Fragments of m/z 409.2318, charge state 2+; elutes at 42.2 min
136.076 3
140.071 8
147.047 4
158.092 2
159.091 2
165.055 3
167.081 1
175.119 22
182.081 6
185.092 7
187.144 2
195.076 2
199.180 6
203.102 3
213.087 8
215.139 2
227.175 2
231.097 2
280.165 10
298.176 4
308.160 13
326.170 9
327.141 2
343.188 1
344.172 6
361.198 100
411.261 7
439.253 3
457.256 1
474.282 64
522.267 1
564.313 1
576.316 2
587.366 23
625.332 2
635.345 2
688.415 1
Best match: ETIIWR, confident
Modified residues: none
Chemical formula: C38H60N10O10
Calculated monoisotopic mass: 816.4494 Da
Explained intensity: 78%
Protein: Gamma-taxilin (TXLNG, Q9NUQ3)
Order not shown by the fragments: none
Assignments: y(1)-NH3 (158.092), Imm-W (159.091), y(1) (175.119), internal TI-CO (187.144), internal II-CO (199.180), a(2) (203.102), b(2)-H2O (213.087), internal TI (215.139), internal II (227.175), b(2) (231.097), b(3)-H2O (326.170), y(2)-H2O (343.188), y(2)-NH3 (344.172), y(2) (361.198), b(4)-H2O (439.253), y(3)-NH3 (457.256), y(3) (474.282), y(4) (587.366), b(5)-H2O (625.332), y(5) (688.415)

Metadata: In terms of species, the sample is from Homo sapiens. Digestion was done with trypsin. The fragments were produced by HCD.